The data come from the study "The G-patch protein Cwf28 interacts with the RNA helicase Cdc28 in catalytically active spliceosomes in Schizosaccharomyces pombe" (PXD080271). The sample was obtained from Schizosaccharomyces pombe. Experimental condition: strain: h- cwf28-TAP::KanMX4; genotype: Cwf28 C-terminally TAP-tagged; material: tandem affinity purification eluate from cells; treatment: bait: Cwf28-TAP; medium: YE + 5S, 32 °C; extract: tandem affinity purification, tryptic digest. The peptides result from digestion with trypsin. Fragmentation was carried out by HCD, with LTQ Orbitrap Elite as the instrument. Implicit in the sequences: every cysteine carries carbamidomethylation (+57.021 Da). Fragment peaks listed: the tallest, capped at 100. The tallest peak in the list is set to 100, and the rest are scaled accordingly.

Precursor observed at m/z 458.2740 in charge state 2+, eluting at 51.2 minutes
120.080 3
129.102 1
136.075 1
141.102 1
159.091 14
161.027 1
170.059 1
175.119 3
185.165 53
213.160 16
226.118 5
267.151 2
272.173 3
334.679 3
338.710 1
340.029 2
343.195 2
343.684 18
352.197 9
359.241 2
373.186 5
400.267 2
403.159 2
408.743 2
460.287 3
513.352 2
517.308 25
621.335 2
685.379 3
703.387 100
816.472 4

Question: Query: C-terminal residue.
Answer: It is arginine (R).

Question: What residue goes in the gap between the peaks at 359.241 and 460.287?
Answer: The gap equals 101.046 and corresponds to threonine (T), which has a residue mass of 101.048.

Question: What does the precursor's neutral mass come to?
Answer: With 1.00728 as the proton mass, (m/z − 1.00728) × 2 = 914.533 Da.

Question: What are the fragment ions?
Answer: {"immonium W": 159.091, "y1": 175.119, "a2": 185.165, "b2": 213.160, "y6-H2O++": 343.195, "y6-NH3++": 343.684, "y6++": 352.197, "y3": 359.241, "y7++": 408.743, "y4": 460.287, "y5": 517.308, "y6-H2O": 685.379, "y6": 703.387, "y7": 816.472}

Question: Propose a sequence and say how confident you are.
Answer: VIWGTIAR 0.99

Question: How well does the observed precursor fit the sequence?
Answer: The m/z calculates to 458.2742, so the error is -0.4 ppm.

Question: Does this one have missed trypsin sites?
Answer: None.